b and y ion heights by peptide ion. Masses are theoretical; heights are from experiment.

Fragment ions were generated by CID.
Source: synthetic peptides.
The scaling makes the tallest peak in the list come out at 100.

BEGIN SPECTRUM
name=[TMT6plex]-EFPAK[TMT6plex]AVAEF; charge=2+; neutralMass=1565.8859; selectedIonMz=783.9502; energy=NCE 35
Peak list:
359.213[28] "b1";
506.281[29] "b2";
516.318[33] "b5++";
531.313[2] "y8++";
551.837[65] "b6++";
601.371[100] "b7++";
603.334[5] "b3";
604.847[4] "y9++";
636.889[69] "b8++";
674.371[6] "b4";
701.411[100] "b9++";
893.529[6] "y6";
964.567[4] "y7";
1031.629[3] "b5";
1061.619[45] "y8";
1102.666[3] "b6";
1201.734[2] "b7";
1208.688[21] "y9";
1272.772[2] "b8"
END SPECTRUM

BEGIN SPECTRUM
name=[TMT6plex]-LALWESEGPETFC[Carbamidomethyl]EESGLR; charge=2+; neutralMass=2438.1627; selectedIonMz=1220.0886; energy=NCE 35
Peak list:
343.254[5] "b1";
414.291[27] "b2";
432.257[14] "y4";
527.375[43] "b3";
561.299[5] "y5";
690.342[6] "y6";
713.455[25] "b4";
755.828[1] "y13++";
842.497[63] "b5";
850.372[8] "y7";
929.529[26] "b6";
997.441[15] "y8";
1013.447[3] "y17++";
1058.572[63] "b7";
1098.488[33] "y9";
1115.593[27] "b8";
1212.646[1] "b9";
1324.584[36] "y11";
1341.689[17] "b10";
1381.605[100] "y12";
1442.736[6] "b11";
1510.648[17] "y13";
1589.805[2] "b12";
1597.680[52] "y14";
1726.722[25] "y15";
1749.836[3] "b13";
1878.878[4] "b14";
1912.802[25] "y16"
END SPECTRUM

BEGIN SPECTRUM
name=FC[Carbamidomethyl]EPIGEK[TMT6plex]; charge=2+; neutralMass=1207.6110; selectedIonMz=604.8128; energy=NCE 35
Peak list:
308.106[17] "b2";
338.216[2] "y4++";
376.276[28] "y1";
386.742[11] "y5++";
437.149[41] "b3";
451.263[13] "y6++";
505.318[11] "y2";
531.279[4] "y7++";
534.202[3] "b4";
562.340[31] "y3";
647.286[13] "b5";
675.424[4] "y4";
704.307[7] "b6";
772.477[100] "y5";
833.350[16] "b7";
901.519[24] "y6"
END SPECTRUM

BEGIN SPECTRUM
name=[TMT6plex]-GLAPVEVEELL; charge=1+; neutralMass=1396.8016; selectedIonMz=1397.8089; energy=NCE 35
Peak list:
400.276[4] "b2";
471.313[20] "b3";
568.366[3] "b4";
667.434[14] "b5";
796.477[48] "b6";
895.545[30] "b7";
927.503[4] "y8";
998.540[2] "y9";
1024.588[41] "b8";
1153.630[98] "b9";
1266.714[100] "b10"
END SPECTRUM

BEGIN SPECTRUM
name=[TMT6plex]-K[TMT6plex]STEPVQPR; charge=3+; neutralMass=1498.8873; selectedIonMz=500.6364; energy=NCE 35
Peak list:
175.119[7] "y1";
250.153[2] "y4++";
272.172[7] "y2";
294.218[6] "b1++";
298.679[2] "y5++";
337.734[8] "b2++";
388.258[13] "b3++";
400.230[4] "y3";
413.725[3] "y7++";
452.779[100] "b4++";
457.241[8] "y8++";
550.839[42] "b6++";
587.428[2] "b1";
596.352[46] "y5";
614.869[55] "b7++";
663.395[11] "b8++";
674.460[2] "b2";
725.394[6] "y6";
826.442[7] "y7";
904.550[3] "b4";
913.474[6] "y8";
1100.672[1] "b6"
END SPECTRUM

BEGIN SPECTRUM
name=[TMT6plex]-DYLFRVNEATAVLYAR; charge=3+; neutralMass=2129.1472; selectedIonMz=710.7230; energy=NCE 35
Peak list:
246.156[1] "y2";
345.197[10] "b1";
409.219[3] "y3";
432.751[1] "y8++";
462.761[10] "b5++";
497.272[4] "y9++";
508.260[7] "b2";
512.295[1] "b6++";
522.303[6] "y4";
554.293[1] "y10++";
569.316[4] "b7++";
603.828[4] "y11++";
621.372[31] "y5";
633.838[19] "b8++";
669.356[9] "b9++";
692.409[100] "y6";
719.880[9] "b10++";
755.412[40] "y13++";
768.413[8] "b4";
793.457[13] "y7";
804.933[61] "b12++";
811.954[7] "y14++";
861.475[38] "b13++";
864.494[24] "y8";
893.486[44] "y15++";
924.514[2] "b5";
943.006[10] "b14++";
978.525[13] "b15++";
993.536[6] "y9";
1107.579[6] "y10";
1206.648[4] "y11";
1266.668[1] "b8"
END SPECTRUM

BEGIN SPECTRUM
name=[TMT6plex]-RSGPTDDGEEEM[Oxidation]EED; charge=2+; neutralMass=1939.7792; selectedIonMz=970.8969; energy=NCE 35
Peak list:
386.271[5] "b1";
392.130[2] "y3";
473.303[3] "b2";
479.743[19] "b7++";
508.254[2] "b8++";
530.325[5] "b3";
539.165[8] "y4";
572.775[9] "b9++";
627.378[1] "b4";
637.297[12] "b10++";
668.208[3] "y5";
701.818[34] "b11++";
728.425[1] "b5";
775.336[11] "b12++";
797.251[4] "y6";
839.857[35] "b13++";
843.452[100] "b6";
904.378[50] "b14++";
926.293[8] "y7";
958.479[85] "b7";
983.315[5] "y8";
1015.501[1] "b8";
1098.342[14] "y9";
1144.543[10] "b9";
1213.369[1] "y10";
1273.586[9] "b10";
1402.628[8] "b11";
1468.490[2] "y13";
1555.522[3] "y14"
END SPECTRUM

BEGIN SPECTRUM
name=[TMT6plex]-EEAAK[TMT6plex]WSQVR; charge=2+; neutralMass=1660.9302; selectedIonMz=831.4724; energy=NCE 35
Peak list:
274.187[2] "y2";
359.213[24] "b1";
402.246[4] "y3";
488.255[47] "b2";
489.278[29] "y4";
494.297[7] "b5++";
516.811[4] "y6++";
552.330[7] "y7++";
559.292[24] "b3";
587.337[56] "b6++";
630.330[34] "b4";
630.853[7] "b7++";
652.370[100] "y9++";
675.357[41] "y5";
694.882[58] "b8++";
744.417[69] "b9++";
987.588[40] "b5";
1032.615[26] "y6";
1103.652[27] "y7";
1173.667[21] "b6";
1174.689[73] "y8";
1260.699[8] "b7";
1303.732[36] "y9";
1388.757[18] "b8";
1487.826[55] "b9"
END SPECTRUM

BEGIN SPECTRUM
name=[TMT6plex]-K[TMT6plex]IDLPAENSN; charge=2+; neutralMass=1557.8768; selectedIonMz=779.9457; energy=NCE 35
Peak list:
463.178[1] "y4";
513.342[9] "b5++";
548.860[17] "b6++";
587.428[10] "b1";
613.381[43] "b7++";
631.268[22] "y6";
670.403[33] "b8++";
700.512[11] "b2";
713.919[26] "b9++";
744.352[45] "y7";
815.539[100] "b3";
928.623[43] "b4";
972.463[1] "y9";
1025.676[1] "b5";
1096.713[6] "b6";
1225.756[7] "b7";
1339.799[1] "b8"
END SPECTRUM

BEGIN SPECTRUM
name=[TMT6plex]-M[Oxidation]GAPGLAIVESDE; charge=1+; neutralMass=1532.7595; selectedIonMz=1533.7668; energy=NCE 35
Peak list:
434.227[2] "b2";
505.264[16] "b3";
578.230[2] "y5";
602.317[1] "b4";
659.338[3] "b5";
691.314[2] "y6";
762.352[3] "y7";
772.422[19] "b6";
843.460[27] "b7";
932.457[1] "y9";
956.544[42] "b8";
1029.510[100] "y10";
1055.612[34] "b9";
1100.547[8] "y11";
1157.568[11] "y12";
1184.655[47] "b10";
1271.687[15] "b11";
1386.714[79] "b12"
END SPECTRUM

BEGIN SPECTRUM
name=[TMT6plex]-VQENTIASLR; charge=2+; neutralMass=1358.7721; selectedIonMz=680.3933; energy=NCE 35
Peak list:
288.203[4] "y2";
329.239[38] "b1";
375.235[16] "y3";
387.727[3] "y7++";
446.272[12] "y4";
457.297[32] "b2";
516.278[2] "y9++";
559.356[14] "y5";
586.340[37] "b3";
660.404[16] "y6";
700.383[19] "b4";
774.447[48] "y7";
801.430[47] "b5";
903.489[27] "y8";
914.514[41] "b6";
985.552[54] "b7";
1031.548[100] "y9";
1072.584[39] "b8";
1185.668[26] "b9"
END SPECTRUM